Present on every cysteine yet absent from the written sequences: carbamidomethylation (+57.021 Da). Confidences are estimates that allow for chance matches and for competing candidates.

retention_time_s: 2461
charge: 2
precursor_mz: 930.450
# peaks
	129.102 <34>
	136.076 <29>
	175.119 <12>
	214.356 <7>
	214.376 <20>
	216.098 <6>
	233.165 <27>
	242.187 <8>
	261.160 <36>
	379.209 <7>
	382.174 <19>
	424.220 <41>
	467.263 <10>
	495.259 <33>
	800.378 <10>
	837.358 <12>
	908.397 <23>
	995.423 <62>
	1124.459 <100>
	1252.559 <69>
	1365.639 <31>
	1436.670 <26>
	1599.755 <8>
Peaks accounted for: 175.119 is y(1) | 837.358 is y(7) | 908.397 is y(8) | 995.423 is y(9) | 1124.459 is y(10) | 1252.559 is y(11) | 1365.639 is y(12) | 1436.670 is y(13) | 1599.755 is y(14) | 800.378 is y(14)++ | 261.160 is b(2) | 424.220 is b(3) | 495.259 is b(4) | 233.165 is a(2) | 467.263 is a(4) | 216.098 is int(QS) | 242.187 is int(LK) | 382.174 is int(FYA) | 136.076 is imm. Y
First choice: IFYALKESACSEQSAR (confident, 99%)
PTMs: only the fixed ones | Elemental formula: C80H126N22O27S | Calculated monoisotopic mass: 1858.8883 Da | Intensity explained: 89% | Protein: ATP synthase subunit gamma (DPMN_016351, A0A9D4N9K0) | Organism: Dreissena polymorpha | Precursor neutral mass: 1858.885 Da

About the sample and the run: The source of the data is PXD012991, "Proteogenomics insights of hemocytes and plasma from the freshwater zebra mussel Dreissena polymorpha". The sample material stems from Dreissena polymorpha. Proteins were cut into peptides with trypsin. The mass spectrometer was Q Exactive.